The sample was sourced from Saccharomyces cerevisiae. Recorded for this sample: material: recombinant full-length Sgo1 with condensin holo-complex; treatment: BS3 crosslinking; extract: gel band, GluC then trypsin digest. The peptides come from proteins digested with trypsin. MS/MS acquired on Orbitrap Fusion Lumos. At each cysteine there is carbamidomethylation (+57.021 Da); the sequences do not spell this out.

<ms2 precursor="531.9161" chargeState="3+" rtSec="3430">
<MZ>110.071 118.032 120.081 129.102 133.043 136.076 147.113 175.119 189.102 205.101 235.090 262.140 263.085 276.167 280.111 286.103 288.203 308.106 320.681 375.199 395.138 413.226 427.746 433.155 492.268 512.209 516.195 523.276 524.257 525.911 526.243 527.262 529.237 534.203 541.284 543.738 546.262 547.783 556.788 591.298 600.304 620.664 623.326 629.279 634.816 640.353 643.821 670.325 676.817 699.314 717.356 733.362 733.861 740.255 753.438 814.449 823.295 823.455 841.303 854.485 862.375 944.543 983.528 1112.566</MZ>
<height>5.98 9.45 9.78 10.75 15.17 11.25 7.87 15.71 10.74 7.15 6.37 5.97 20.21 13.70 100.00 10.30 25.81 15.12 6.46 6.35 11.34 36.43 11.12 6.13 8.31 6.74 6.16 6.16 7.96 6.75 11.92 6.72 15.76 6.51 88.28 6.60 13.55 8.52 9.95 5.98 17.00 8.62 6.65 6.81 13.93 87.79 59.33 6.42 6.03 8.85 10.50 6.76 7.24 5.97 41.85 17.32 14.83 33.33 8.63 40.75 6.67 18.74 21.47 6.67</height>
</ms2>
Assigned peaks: Imm-H 110.071, Imm-F 120.081, a1 133.043, y1 175.119, y4-H2O++ 262.140, y2 276.167, a2 280.111, b2 308.106, y5++ 320.681, b3 395.138, y3 413.226, y7++ 427.746, internal SSEE 433.155, y8++ 492.268, y4-H2O 523.276, y4-NH3 524.257, parent-H2O+++ 525.911, parent-NH3+++ 526.243, y4 541.284, y9-H2O++ 547.783, y9++ 556.788, y10-H2O++ 591.298, y10++ 600.304, y5-NH3 623.326, y11-H2O++ 634.816, y5 640.353, y11++ 643.821, y12++ 717.356, b6 740.255, y6 753.438, b7-H2O 823.295, b7 841.303, y7 854.485, y8 983.528, y9 1112.566
Hits:
1. CFSSEETLVQHTR (99%)
PTMs: only the fixed ones | Calculated mass: 1592.7253 Da | Precursor error: +0.7 ppm | Cleavages seen: 12 of 12 | Protein match: Zinc-responsive transcriptional regulator ZAP1 (ZAP1, P47043) | Position in protein: 776-788